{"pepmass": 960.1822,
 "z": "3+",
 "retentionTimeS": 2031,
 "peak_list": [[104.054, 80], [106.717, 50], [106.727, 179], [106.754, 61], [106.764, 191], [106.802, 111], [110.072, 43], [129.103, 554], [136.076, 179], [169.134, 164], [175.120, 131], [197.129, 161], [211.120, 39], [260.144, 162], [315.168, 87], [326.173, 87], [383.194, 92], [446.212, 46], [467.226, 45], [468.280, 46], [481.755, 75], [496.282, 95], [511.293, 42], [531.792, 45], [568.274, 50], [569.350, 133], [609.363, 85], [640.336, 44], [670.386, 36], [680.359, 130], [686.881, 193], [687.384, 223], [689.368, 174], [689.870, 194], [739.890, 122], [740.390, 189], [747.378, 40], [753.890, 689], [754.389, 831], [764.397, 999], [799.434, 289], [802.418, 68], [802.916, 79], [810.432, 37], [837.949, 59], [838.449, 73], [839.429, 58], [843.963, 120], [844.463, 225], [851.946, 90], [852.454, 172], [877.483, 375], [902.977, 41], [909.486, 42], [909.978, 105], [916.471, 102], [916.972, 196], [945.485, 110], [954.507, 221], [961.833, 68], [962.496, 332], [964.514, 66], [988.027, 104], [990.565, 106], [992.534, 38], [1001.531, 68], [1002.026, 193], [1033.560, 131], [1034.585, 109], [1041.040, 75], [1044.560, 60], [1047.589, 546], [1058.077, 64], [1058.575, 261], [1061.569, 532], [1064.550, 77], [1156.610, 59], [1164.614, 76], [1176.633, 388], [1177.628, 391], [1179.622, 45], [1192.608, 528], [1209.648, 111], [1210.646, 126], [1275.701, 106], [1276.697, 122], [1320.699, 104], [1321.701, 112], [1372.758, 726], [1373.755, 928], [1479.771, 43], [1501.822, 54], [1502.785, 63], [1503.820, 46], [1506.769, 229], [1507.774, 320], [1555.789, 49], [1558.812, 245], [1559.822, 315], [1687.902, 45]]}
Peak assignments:
y1 +R: 175.120
y3 +YE: 467.226
y4 +T: 568.274
y6 +PV: 764.397
y7 +I: 877.483
y8 +I: 990.565
y9 +G: 1047.589
y10 +E: 1176.633
y11 +V: 1275.701
y12 +P: 1372.758
y12^2+: 686.881
y14 +GE: 1558.812
y15^2+ +K: 843.963
y16^2+ +M: 909.486
b5: 569.350
b6 +T: 670.386
b7 +E: 799.434
b8 +Y: 962.496
b8^2+: 481.755
b9 +V: 1061.569
b10 +M: 1192.608
b11 +K: 1320.699
b12^2+ +G: 689.368
b13 +E: 1506.769
b13^2+: 753.890
b14^2+ +P: 802.418
b15^2+ +V: 851.946
b16^2+ +E: 916.471
b18^2+ +GI: 1001.531
b19^2+ +I: 1058.077
y6-NH3: 747.378
b2-NH3: 211.120
b8-NH3: 945.485
b12-H2O^2+: 680.359
b18-H2O^2+: 992.534
a10: 1164.614
prec-NH3^3+: 954.507
int. PV-CO: 169.134
int. PV: 197.129
int. MK: 260.144
int. KGE: 315.168
int. EPV: 326.173
int. GEPV: 383.194
int. MKGE: 446.212
int. PVEGI: 496.282
int. PVEGII: 609.363
imm. M: 104.054
imm. Y: 136.076
y12^2+ isotope: 687.384
b12^2+ isotope: 689.870
b13^2+ isotope: 754.389
b14^2+ isotope: 802.916
y15^2+ isotope: 844.463
b15^2+ isotope: 852.454
b16^2+ isotope: 916.972
y10 isotope: 1177.628
y11 isotope: 1276.697
b11 isotope: 1321.701
y12 isotope: 1373.755
b13 isotope: 1507.774
y14 isotope: 1559.822
Interpretation: ARELVTEYVMKGEPVEGIIPVTYER
Confidence in the match: very strong
Mods: none; Calculated mass: 2877.4946 Da; Precursor mass error: +10.5 ppm; Residues the ladder does not order: A1-V5, P20-V21, Y23-E24

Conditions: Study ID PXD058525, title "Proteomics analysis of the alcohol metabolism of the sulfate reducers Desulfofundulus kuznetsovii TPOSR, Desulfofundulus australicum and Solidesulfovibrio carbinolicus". Sample details: material: cells; genotype: wild type; treatment: electron donor: methanol; dose: 20 mM; medium: sulfate basal medium with cobalt and vitamin B12; time: mid-exponential phase. Digested with trypsin. Fragmentation was carried out by HCD, with Orbitrap Exploris 480 as the instrument.